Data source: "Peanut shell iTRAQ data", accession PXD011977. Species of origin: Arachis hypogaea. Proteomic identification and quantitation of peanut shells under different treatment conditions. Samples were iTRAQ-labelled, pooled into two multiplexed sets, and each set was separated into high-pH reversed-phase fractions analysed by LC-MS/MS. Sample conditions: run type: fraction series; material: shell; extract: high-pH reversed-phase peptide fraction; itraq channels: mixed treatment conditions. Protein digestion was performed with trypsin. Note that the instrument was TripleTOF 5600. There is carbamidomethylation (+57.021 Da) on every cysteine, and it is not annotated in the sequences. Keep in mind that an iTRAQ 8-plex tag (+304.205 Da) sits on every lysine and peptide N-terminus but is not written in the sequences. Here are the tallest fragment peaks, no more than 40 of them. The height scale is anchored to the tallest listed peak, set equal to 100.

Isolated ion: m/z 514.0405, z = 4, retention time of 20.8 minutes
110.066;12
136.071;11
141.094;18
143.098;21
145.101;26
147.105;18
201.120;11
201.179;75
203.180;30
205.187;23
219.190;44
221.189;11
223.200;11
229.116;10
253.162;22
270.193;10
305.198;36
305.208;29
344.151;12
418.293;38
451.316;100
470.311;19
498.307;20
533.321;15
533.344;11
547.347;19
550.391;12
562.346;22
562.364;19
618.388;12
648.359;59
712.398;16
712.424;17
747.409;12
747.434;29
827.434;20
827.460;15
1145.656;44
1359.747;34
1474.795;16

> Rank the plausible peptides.
IN[Deamidated]DIRVEVDDQK (very strong)

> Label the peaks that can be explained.
451.32 y1+, 648.36 b3+, 1145.66 b7+, 418.29 b1+, 1359.75 b9+, 562.35 y2-NH3+, 498.31 int IRVE, 1474.80 b10+, 533.32 b2+

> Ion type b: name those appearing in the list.
b1, b2, b3, b7, b9 and b10.

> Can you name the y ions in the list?
y1.

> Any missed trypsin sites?
The count is 1, after R5.

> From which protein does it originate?
SHSP domain-containing protein (Ahy_B07g088599, A0A444YEY7), residues 191 to 202 (other genes whose proteins hold it: 3).